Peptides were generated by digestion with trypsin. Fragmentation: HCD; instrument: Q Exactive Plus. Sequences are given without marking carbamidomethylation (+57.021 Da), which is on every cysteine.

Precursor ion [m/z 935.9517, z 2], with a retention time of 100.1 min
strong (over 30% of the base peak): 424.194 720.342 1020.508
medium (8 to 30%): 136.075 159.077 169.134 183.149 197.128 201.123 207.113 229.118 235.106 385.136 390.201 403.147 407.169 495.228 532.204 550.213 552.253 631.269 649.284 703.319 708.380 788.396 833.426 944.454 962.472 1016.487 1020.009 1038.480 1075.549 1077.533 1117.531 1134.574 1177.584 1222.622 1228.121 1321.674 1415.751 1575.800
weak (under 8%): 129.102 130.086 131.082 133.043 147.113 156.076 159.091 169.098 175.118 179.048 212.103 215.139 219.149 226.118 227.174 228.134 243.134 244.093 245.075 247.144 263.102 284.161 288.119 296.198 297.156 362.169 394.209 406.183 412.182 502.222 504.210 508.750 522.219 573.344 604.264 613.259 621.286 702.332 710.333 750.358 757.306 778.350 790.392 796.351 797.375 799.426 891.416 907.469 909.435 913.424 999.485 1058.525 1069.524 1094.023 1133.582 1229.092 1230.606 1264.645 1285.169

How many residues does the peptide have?
It contains 18 residues.

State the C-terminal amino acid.
H = histidine.

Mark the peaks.
156.076: y1+ +H, 424.194: y4+ +PNG, 495.228: y5+ +A, 552.253: y6+ +G, 720.342: y8+ +PA, 833.426: y9+ +I, 962.472: y10+ +E, 1075.549: y11+ +L, 1222.622: y12+ +F, 159.077: b2+ +SA, 288.119: b3+ +E, 403.147: b4+ +D, 550.213: b5+ +F, 649.284: b6+ +V, 796.351: b7+ +F, 909.435: b8+ +L, 1038.480: b9+ +E, 406.183: y4-H2O+, 407.169: y4-NH3+, 703.319: y8-NH3+, 944.454: y10-H2O+, 1058.525: y11-NH3+, 385.136: b4-H2O+, 532.204: b5-H2O+, 631.269: b6-H2O+, 891.416: b8-H2O+, 1230.606: b11-H2O+, 131.082: a2+, 522.219: a5+, 621.286: a6+, 169.098: internal PA, 212.103: internal PN, 215.139: internal LE-CO, 219.149: internal FV-CO, 226.118: internal PAG, 235.106: internal DF-CO, 243.134: internal LE, 245.075: internal ED, 247.144: internal FV, 263.102: internal DF, 297.156: internal PAGA, 362.169: internal DFV, 390.201: internal FLE, 394.209: internal FVF

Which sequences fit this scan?
SAEDFVFLEIPAGAPNGH [firm, 99%]

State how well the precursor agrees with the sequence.
Theoretical m/z 935.9521; mass error -0.5 ppm.